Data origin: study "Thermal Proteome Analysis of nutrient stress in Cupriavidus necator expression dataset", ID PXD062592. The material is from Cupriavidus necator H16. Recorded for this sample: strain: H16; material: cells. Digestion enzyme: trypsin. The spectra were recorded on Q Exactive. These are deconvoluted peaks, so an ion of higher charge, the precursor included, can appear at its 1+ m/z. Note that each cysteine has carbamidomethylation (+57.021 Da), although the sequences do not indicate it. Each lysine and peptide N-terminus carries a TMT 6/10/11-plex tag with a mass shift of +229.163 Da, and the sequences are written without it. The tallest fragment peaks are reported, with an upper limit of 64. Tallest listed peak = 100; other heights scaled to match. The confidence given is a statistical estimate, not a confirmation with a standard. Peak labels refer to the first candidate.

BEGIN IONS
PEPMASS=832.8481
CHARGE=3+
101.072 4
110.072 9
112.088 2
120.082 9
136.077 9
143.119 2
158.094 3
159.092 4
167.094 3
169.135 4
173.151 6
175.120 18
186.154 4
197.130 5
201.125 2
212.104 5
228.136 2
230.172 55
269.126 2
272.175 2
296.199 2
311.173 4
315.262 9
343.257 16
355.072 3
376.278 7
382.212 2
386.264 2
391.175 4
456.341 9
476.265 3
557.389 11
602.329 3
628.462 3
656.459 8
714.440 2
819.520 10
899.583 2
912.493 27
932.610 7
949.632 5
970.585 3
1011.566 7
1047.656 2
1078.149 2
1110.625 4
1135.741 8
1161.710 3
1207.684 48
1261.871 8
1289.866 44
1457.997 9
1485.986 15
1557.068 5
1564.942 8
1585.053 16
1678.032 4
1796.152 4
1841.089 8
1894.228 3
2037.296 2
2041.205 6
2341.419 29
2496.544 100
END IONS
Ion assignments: y1 = 175.120, y6 = 602.329, y9 = 912.493, y10 = 1011.566, y11 = 1110.625, y12 = 1207.684, y13 = 1564.942, y14 = 1678.032, y15 = 1841.089, y16 2+ = 970.585, y17 = 2041.205, b1 = 343.257, b2 = 456.341, b3 = 557.389, b4 = 656.459, b5 = 819.520, b6 = 932.610, b7 = 1289.866, b9 = 1485.986, b10 = 1585.053, b12 = 1796.152, b15 = 2037.296, b16 2+ = 1047.656, b18 2+ = 1161.710, y1-NH3 = 158.094, a1 = 315.262, a4 = 628.462, a7 = 1261.871, a9 = 1457.997, a10 = 1557.068, parent = 2496.544, internal PV-CO = 169.135, internal PV = 197.130, internal TV = 201.125, internal PN = 212.104, internal AGV = 228.136, internal PVV = 296.199, internal VPN = 311.173, internal PNVA = 382.212, immonium R-NH3 = 112.088, immonium Y = 136.077, cleaved tag = 230.172
Candidate peptides:
#1 LLTVYLKPVVPNVAAGVER	0.99
Molecular formula: C111[13C]8H200N26[15N]2O29 | Theoretical neutral mass: 2495.5245 Da | Intensity explained: 82% | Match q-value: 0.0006 | Source protein: Methionine--tRNA ligase (metG, Q0K7K0) | Measured neutral mass: 2495.522 Da